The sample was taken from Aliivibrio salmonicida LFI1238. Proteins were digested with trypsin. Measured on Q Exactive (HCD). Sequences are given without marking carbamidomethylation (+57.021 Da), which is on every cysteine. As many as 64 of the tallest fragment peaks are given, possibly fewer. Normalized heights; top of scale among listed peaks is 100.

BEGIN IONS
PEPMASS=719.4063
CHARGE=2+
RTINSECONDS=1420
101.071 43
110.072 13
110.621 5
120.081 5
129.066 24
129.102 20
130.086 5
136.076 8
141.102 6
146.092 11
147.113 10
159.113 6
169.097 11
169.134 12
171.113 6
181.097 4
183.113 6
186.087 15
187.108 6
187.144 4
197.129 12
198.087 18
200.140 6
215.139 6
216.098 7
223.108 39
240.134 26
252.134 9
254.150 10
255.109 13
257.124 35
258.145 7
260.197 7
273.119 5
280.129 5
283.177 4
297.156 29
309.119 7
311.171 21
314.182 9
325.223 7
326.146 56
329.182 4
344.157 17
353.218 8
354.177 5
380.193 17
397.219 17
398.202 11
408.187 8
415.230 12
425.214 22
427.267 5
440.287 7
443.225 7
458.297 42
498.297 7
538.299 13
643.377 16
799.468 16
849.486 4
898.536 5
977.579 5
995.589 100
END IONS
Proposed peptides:
1. AGQSVPVGVGQPTLK (confidence 0.99)
Monoisotopic mass: 1436.7987 Da | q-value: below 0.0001 | Species: Aliivibrio salmonicida | Observed mass: 1436.798 Da
Peaks accounted for:
  147.11 y1
  260.20 y2
  458.30 y4
  643.38 y6
  799.47 y8
  898.54 y9
  995.59 y10
  498.30 y10²⁺
  129.07 b2
  257.12 b3
  344.16 b4
  443.23 b5
  129.10 y1-H2O
  130.09 y1-NH3
  440.29 y4-H2O
  977.58 y10-H2O
  326.15 b4-H2O
  425.21 b5-H2O
  101.07 a2
  415.23 a5
  159.11 int(SV-CO)
  169.10 int(SV-H2O)
  169.13 int(VP-CO)
  186.09 int(GQ)
  187.11 int(SV)
  187.14 int(TL-CO)
  197.13 int(VP)
  198.09 int(QS-H2O)
  215.14 int(TL)
  216.10 int(QS)
  254.15 int(PVG)
  255.11 int(GQS-H2O)
  273.12 int(GQS)
  353.22 int(VPVG)
  538.30 int(PVGVGQ)